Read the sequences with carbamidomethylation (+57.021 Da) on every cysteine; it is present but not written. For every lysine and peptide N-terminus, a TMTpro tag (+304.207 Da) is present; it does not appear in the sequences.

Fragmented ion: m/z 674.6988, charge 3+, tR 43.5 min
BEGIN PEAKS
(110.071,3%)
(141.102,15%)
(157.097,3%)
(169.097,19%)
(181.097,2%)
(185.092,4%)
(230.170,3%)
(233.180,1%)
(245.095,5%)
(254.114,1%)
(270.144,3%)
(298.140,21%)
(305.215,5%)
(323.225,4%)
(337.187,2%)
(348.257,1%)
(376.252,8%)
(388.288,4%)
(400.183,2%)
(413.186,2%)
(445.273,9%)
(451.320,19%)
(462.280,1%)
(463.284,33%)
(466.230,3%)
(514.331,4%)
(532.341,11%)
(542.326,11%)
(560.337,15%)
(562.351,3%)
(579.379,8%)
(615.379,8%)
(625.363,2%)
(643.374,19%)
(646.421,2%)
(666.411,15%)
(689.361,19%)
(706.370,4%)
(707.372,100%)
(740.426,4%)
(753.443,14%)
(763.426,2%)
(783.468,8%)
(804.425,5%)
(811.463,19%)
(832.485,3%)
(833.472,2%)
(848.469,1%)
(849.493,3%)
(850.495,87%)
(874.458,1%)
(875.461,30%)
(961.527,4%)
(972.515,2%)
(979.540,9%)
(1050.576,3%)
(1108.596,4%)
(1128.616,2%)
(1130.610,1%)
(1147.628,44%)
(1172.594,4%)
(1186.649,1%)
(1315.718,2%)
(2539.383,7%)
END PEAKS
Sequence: ASPM[+15.9949]PAPAEPSSQK
Match probability: 99%
PTMs: oxidation on M4 | Formula: C75[13C]14H146N18[15N]4O28S | Calculated monoisotopic mass: 2021.0749 Da | Mass error: -0.1 ppm | Backbone bonds with an ion: 13 of 13 | Species: Rattus norvegicus | Measured neutral mass: 2021.075 Da | Order taken from the database: none
Annotation: internal-PA-CO at 141.10; internal-SP-CO at 157.10; internal-PA at 169.10; internal-SP at 185.09; internal-PM[+15.9949] at 245.10; internal-PAE at 298.14; intact tag at 305.22; internal-PAPA at 337.19; a1 at 348.26; b1 at 376.25; internal-PSSQ at 400.18; internal-PM[+15.9949]PA at 413.19; b2-H2O at 445.27; y1 at 451.32; b2 at 463.28; internal-PAPAE at 466.23; a3 at 532.34; b3-H2O at 542.33; b3 at 560.34; y2-NH3 at 562.35; y2 at 579.38; b4-CH4SO at 643.37; y3 at 666.41; b4-H2O at 689.36; b4 at 707.37; b5-CH4SO at 740.43; y4 at 753.44; b5 at 804.43; b6-CH4SO at 811.46; y5-H2O at 832.49; y5-NH3 at 833.47; y5 at 850.50; b6 at 875.46; y6-H2O at 961.53; b7 at 972.52; y6 at 979.54; y7 at 1050.58; b9-CH4SO at 1108.60; y8-NH3 at 1130.61; y8 at 1147.63; b9 at 1172.59; y10 at 1315.72

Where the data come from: Organism of origin: Rattus norvegicus. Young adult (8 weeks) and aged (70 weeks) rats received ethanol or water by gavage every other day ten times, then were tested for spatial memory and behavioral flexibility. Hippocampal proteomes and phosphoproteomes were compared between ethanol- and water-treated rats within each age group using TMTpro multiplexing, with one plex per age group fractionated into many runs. Experimental condition: material: hippocampus; time: young adult (8 weeks old at start); tmt mix: ethanol gavage and water gavage rats; fraction: 1. Protease: trypsin. The mass spectrometer used for acquisition was Q Exactive HF.